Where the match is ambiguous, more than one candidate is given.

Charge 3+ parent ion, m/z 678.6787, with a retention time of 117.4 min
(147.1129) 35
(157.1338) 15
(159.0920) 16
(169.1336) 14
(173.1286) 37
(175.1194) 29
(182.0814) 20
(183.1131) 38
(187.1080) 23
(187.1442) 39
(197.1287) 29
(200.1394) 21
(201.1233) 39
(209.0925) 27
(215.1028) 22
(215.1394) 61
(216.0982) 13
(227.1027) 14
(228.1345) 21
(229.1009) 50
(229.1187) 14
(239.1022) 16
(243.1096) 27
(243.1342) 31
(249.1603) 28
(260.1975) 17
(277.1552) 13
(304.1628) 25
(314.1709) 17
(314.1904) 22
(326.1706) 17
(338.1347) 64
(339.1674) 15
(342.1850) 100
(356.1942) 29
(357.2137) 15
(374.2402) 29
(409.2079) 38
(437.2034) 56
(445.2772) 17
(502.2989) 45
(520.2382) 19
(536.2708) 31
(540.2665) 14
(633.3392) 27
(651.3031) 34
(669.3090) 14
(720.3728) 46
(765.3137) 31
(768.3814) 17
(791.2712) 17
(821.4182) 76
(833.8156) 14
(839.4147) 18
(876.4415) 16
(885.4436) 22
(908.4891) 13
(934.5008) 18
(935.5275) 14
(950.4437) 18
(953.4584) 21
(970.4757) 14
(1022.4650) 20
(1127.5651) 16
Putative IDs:
  EPEVVDVANFLTSMGANIK - 99%
Mods: none
Share of listed intensity explained: 42%
From protein: UDP-N-acetylglucosamine 1-carboxyvinyltransferase 2 (murA2, P65456)
Taxon: Staphylococcus aureus
Precursor neutral mass: 2033.014 Da
Peaks accounted for:
- 147.1129: y1+
- 209.0925: b2-H2O+
- 227.1027: b2+
- 243.1096: internal GAN
- 260.1975: y2+
- 314.1709: internal VVD
- 326.1706: internal PEV
- 338.1347: b3-H2O+
- 356.1942: internal GANI
- 357.2137: y3-NH3+
- 374.2402: y3+
- 437.2034: b4-H2O+
- 445.2772: y4+
- 502.2989: y5+
- 536.2708: b5-H2O+
- 540.2665: internal PEVVD
- 633.3392: y6+
- 651.3031: b6-H2O+
- 669.3090: b6+
- 720.3728: y7+
- 768.3814: b7+
- 821.4182: y8+
- 839.4147: b8+
- 934.5008: y9+
- 953.4584: b9+

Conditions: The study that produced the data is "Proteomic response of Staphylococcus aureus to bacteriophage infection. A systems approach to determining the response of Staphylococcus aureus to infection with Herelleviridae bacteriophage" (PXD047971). The sample is from Staphylococcus aureus. Sample conditions: strain: SA191REV (sequence type 239); material: cells; medium: LB. The proteins were cleaved with trypsin. Instrument used: Q Exactive HF.